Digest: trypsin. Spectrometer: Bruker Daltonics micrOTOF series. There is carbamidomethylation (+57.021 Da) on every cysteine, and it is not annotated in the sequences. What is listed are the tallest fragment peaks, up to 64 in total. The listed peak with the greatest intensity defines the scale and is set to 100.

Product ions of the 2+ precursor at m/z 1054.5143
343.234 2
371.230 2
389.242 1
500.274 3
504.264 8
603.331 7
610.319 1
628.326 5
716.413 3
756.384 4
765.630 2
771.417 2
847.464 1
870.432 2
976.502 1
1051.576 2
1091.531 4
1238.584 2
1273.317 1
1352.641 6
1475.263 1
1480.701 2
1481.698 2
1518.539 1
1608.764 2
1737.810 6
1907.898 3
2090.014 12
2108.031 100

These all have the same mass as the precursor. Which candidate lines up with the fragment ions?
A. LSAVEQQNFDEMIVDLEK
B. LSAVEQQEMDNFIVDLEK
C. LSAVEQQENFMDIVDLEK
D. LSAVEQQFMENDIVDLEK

Answer: A

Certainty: 99%
Interpreted peaks: [(343.234, "a4+"), (371.230, "b4+"), (389.242, "y3+"), (500.274, "b5+"), (504.264, "y4+"), (603.331, "y5+"), (610.319, "b6-H2O+"), (628.326, "b6+"), (716.413, "y6+"), (756.384, "b7+"), (847.464, "y7+"), (870.432, "b8+"), (976.502, "y8+"), (1091.531, "y9+"), (1238.584, "y10+"), (1352.641, "y11+"), (1480.701, "y12+"), (1481.698, "y12+ isotope"), (1608.764, "y13+"), (1737.810, "y14+"), (1907.898, "y16+"), (2108.031, "p+")]